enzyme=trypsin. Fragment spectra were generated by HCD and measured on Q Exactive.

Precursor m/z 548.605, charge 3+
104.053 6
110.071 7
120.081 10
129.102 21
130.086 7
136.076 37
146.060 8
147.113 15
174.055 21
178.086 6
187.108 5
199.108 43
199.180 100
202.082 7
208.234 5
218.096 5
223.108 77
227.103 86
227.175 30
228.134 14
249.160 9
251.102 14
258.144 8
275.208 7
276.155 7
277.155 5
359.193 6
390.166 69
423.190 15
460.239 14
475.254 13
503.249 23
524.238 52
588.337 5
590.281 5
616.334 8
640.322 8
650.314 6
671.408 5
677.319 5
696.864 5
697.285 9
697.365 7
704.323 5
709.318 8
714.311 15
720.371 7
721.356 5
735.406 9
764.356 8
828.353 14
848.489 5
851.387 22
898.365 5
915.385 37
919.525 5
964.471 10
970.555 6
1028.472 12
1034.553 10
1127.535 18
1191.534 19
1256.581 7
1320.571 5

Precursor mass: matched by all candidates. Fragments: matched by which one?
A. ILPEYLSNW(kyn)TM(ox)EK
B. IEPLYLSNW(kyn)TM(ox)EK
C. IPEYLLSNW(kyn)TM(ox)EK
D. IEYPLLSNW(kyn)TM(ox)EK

The answer is A, ILPEYLSNW(kyn)TM(ox)EK. For the b and y ions, the match counts are 13 for A, 10 for B, 10 for C and 10 for D.

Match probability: 90%
Peak labels: y1 (147.113), y2 (276.155), y3 (423.190), y4 (524.238), y5 (714.311), y6 (828.353), y7 (915.385), y8 (1028.472), y9 (1191.534), y10 (1320.571), y11²⁺ (709.318), b2 (227.175), b5 (616.334), y1-H2O (129.102), y1-NH3 (130.086), y2-H2O (258.144), y3-CH4SO (359.193), y4-CH4SO (460.239), y5-CH4SO (650.314), y5-NH3 (697.285), y6-CH4SO (764.356), y7-CH4SO (851.387), y7-NH3 (898.365), y8-CH4SO (964.471), y9-CH4SO (1127.535), y10-CH4SO (1256.581), y11-CH4SO²⁺ (677.319), a2 (199.180), a5 (588.337), internal PEY (390.166), internal LPEY (503.249), internal PEYLS (590.281), internal PEYLSN (704.323), Imm-M (104.053), Imm-Y (136.076)